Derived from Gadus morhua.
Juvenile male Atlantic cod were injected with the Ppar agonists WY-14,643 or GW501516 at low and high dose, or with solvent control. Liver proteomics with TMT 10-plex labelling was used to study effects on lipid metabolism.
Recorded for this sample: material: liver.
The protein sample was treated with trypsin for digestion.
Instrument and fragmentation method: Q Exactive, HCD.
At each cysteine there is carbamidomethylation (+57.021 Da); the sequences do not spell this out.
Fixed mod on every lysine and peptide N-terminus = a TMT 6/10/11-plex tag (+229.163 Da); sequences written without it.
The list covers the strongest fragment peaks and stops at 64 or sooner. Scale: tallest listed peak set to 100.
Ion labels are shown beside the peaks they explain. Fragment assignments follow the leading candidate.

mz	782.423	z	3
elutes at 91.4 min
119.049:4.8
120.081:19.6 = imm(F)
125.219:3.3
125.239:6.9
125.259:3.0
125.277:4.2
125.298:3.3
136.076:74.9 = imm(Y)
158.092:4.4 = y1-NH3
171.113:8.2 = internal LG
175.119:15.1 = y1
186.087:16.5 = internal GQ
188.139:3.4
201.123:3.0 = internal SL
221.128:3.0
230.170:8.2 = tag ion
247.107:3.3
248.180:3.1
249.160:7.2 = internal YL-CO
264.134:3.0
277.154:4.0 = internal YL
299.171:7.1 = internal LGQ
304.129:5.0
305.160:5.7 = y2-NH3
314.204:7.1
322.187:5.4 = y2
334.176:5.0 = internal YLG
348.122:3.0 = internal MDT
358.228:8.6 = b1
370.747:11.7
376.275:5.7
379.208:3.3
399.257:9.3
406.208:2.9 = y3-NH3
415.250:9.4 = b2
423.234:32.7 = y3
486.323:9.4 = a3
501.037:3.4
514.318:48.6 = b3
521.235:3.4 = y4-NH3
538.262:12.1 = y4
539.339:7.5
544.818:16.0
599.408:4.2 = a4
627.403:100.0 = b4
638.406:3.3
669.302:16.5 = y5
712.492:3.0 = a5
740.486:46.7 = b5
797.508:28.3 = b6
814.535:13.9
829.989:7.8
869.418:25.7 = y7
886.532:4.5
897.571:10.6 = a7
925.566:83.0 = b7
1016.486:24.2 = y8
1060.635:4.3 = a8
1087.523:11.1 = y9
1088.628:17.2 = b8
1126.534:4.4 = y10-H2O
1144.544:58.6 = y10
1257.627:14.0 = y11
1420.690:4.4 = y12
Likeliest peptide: QGVLLGQYLGAFSLMDTFR - 0.99
Chemical formula: C105[13C]4H170N25[15N]O29S
Calculated mass: 2344.2452 Da
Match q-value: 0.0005
Protein's organism: Gadus morhua
Precursor neutral mass: 2344.247 Da